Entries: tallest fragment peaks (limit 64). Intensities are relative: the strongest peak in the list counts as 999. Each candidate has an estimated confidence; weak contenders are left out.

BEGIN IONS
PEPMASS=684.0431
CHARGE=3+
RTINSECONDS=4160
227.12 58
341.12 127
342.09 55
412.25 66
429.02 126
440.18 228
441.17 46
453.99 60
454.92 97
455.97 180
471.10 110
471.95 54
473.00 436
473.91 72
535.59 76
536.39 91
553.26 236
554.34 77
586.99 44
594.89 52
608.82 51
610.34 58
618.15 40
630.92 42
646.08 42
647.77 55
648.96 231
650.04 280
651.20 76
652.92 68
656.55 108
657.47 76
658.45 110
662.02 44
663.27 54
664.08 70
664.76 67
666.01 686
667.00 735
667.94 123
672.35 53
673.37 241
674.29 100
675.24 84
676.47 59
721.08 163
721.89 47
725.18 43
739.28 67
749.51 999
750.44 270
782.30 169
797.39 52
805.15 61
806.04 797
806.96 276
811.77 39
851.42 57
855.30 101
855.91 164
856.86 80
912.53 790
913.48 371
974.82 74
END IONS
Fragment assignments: y12++ = 656.55, y13++ +E = 721.08, y14++ +G = 749.51, y15++ +I = 806.04, y16++ +V = 855.91, y17++ +N = 912.53, b2+ +II = 227.12, b3+ +N = 341.12, b4+ +V = 440.18, b5+ +I = 553.26, b6+ +G = 610.34, b7+ +E = 739.28, b5-NH3+ = 536.39, b4+ isotope = 441.17, b5+ isotope = 554.34
Top candidate: IINVIGEPIDERGPIATDK, fairly high, 90%
Modifications: none
Elemental formula: C90H152N24O30
Mass error: -1.5 ppm
Matched intensity: 38%
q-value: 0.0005
Measured neutral mass: 2049.107 Da
Residues the ladder does not order: P8-K19

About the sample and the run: Biological source: Pieris rapae rapae. Experimental condition: health: wild-caught adult male. Proteolysis: trypsin. Recorded with CID fragmentation (instrument: Orbitrap Fusion Lumos). Low-resolution MS/MS; allow 0.5 m/z on fragment masses.